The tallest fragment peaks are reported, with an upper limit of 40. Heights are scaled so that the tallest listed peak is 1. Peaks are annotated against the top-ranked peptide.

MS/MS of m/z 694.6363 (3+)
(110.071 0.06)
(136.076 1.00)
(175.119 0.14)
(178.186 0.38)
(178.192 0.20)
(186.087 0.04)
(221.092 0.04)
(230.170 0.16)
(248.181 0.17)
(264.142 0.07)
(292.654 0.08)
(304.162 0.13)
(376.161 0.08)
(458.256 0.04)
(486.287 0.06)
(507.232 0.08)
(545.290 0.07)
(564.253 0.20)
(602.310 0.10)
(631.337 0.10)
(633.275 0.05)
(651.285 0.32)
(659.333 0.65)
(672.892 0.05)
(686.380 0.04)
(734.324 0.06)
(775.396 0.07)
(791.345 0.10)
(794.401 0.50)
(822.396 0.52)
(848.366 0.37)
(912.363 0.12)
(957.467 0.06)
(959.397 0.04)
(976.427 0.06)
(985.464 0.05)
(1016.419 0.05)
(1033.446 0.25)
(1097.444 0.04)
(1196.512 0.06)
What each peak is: 175.119 [y1 +R]; 507.232 [y4 +GGW[+31.9898]]; 564.253 [y5 +G]; 651.285 [y6 +S]; 912.363 [y9 +GGM[+15.9949]]; 1097.444 [y11 +GQ]; 458.256 [b4]; 545.290 [b5 +S]; 602.310 [b6 +G]; 659.333 [b7 +G]; 822.396 [b8 +Y]; 985.464 [b9 +Y]; 376.161 [y2-NH3]; 633.275 [y6-H2O]; 734.324 [y7-CH4SO]; 791.345 [y8-CH4SO]; 848.366 [y9-CH4SO]; 976.427 [y10-CH4SO]; 1033.446 [y11-CH4SO]; 1196.512 [y12-CH4SO]; 631.337 [a7]; 794.401 [a8]; 957.467 [a9]; 186.087 [GQ internal]; 221.092 [GY internal]; 136.076 [immonium Y]; 230.170 [cleaved tag]
Call: [+229.1629]-GGGGSGGYYGQGGM[+15.9949]SGGGW[+31.9898]R - probable, 90%
PTMs: a TMT 6/10/11-plex tag on the N-terminus, oxidation on M14 and dioxidation on W19; Theoretical neutral mass: 2080.8860 Da; Mass error: +0.5 ppm; Explained intensity: 79%; Bond coverage: 11 of 19; Protein match: Heterogeneous nuclear ribonucleoprotein H3 (HNRNPH3, P31942); Neutral mass: 2080.887 Da; Residues whose order the peaks leave open: G1-G4, G10-Q11, G12-M14, G17-W19

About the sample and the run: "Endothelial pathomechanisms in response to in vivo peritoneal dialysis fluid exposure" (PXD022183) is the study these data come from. Material from Homo sapiens was analysed. The study examines how exposure to conventional glucose-based peritoneal dialysis fluid changes the proteome of peritoneal vascular endothelium. Omental arterioles were micro-dissected from biopsies of children on peritoneal dialysis and of age-matched controls with normal renal function, then compared by TMT multiplexed proteomics; a parallel in vitro endothelial cell model tested dialysis fluid with and without alanyl-glutamine. The proteins had been digested by trypsin. How were the spectra acquired? On Q Exactive, using HCD.